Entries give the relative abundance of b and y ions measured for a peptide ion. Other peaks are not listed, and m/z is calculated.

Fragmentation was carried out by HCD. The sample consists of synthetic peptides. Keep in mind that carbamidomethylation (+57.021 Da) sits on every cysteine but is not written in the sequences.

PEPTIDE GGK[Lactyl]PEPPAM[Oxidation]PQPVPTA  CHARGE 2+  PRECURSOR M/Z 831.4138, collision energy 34
1) 806.404 | 9 "b8"
2) 709.388 | 10 "y7"
3) 638.314 | 2 "b6"
4) 612.335 | 2 "y6"
5) 541.262 | 11 "b5"
6) 484.277 | 9 "y5"
7) 412.219 | 4 "b4"
8) 315.166 | 41 "b3"
9) 288.155 | 100 "y3"
10) 191.103 | 12 "y2"
11) 115.050 | 4 "b2"

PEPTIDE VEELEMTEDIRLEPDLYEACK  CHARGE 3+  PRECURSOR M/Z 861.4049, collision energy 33
1) 1237.577 | 13 "y10"
2) 1113.027 | 30 "y18²⁺"
3) 1056.485 | 30 "y17²⁺"
4) 995.450 | 26 "y8"
5) 991.964 | 45 "y16²⁺"
6) 926.443 | 19 "y15²⁺"
7) 811.398 | 16 "y13²⁺"
8) 783.371 | 12 "y6"
9) 753.885 | 43 "y12²⁺"
10) 670.286 | 13 "y5"
11) 507.223 | 13 "y4"
12) 471.245 | 11 "b4"
13) 378.181 | 37 "y3"
14) 358.161 | 43 "b3"
15) 307.143 | 44 "y2"
16) 229.118 | 100 "b2"
17) 147.113 | 31 "y1"

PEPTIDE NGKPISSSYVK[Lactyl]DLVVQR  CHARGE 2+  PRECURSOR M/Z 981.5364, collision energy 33
1) 1662.906 | 100 "y14"
2) 1565.853 | 5 "y13"
3) 1560.827 | 6 "b14"
4) 1452.769 | 34 "y12"
5) 1365.737 | 14 "y11"
6) 1278.705 | 12 "y10"
7) 1191.673 | 10 "y9"
8) 1033.531 | 4 "b10"
9) 1028.610 | 6 "y8"
10) 929.541 | 10 "y7"
11) 831.957 | 9 "y14²⁺"
12) 729.425 | 8 "y6"
13) 614.398 | 17 "y5"
14) 510.303 | 6 "b5"
15) 501.314 | 3 "y4"
16) 402.246 | 6 "y3"
17) 397.219 | 2 "b4"
18) 303.178 | 3 "y2"
19) 300.167 | 5 "b3"
20) 175.119 | 16 "y1"

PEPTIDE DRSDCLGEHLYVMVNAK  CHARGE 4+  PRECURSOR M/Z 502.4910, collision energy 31
1) 1260.641 | 1 "y11"
2) 1183.516 | 1 "b10"
3) 1074.576 | 6 "y9"
4) 937.518 | 22 "y8"
5) 933.373 | 15 "b8"
6) 824.433 | 50 "y7"
7) 804.331 | 1 "b7"
8) 767.381 | 6 "y13²⁺"
9) 747.309 | 2 "b6"
10) 723.328 | 22 "b12²⁺"
11) 687.366 | 23 "y12²⁺"
12) 673.793 | 31 "b11²⁺"
13) 661.370 | 29 "y6"
14) 634.225 | 80 "b5"
15) 630.824 | 100 "y11²⁺"
16) 592.262 | 68 "b10²⁺"
17) 562.302 | 57 "y5"
18) 550.266 | 1 "y14³⁺"
19) 537.792 | 32 "y9²⁺"
20) 535.720 | 87 "b9²⁺"
21) 474.194 | 86 "b4"
22) 469.262 | 4 "y8²⁺"
23) 467.190 | 1 "b8²⁺"
24) 431.261 | 58 "y4"
25) 374.158 | 1 "b6²⁺"
26) 332.193 | 58 "y3"
27) 317.616 | 4 "b5²⁺"
28) 281.655 | 10 "y5²⁺"
29) 272.135 | 5 "b2"
30) 237.601 | 8 "b4²⁺"
31) 218.150 | 27 "y2"
32) 147.113 | 87 "y1"

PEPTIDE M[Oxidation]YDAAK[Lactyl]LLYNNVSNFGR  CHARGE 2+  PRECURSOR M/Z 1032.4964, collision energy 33
1) 1753.887 | 9 "y15"
2) 1638.860 | 15 "y14"
3) 1567.823 | 22 "y13"
4) 1496.786 | 43 "y12"
5) 1296.670 | 84 "y11"
6) 1183.585 | 95 "y10"
7) 1070.501 | 100 "y9"
8) 907.438 | 50 "y8"
9) 881.407 | 7 "b7"
10) 793.395 | 18 "y7"
11) 768.323 | 11 "b6"
12) 679.352 | 11 "y6"
13) 580.284 | 32 "y5"
14) 568.207 | 17 "b5"
15) 497.170 | 27 "b4"
16) 493.252 | 11 "y4"
17) 426.133 | 46 "b3"
18) 379.209 | 13 "y3"
19) 311.106 | 33 "b2"
20) 232.140 | 15 "y2"
21) 175.119 | 6 "y1"

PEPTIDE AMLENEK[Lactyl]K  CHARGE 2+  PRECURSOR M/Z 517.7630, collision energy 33
1) 963.482 | 5 "y7"
2) 832.441 | 100 "y6"
3) 719.357 | 58 "y5"
4) 590.314 | 47 "y4"
5) 482.244 | 2 "y7²⁺"
6) 476.271 | 8 "y3"
7) 445.212 | 2 "b4"
8) 416.724 | 8 "y6²⁺"
9) 347.229 | 35 "y2"
10) 316.169 | 4 "b3"
11) 203.085 | 50 "b2"
12) 147.113 | 7 "y1"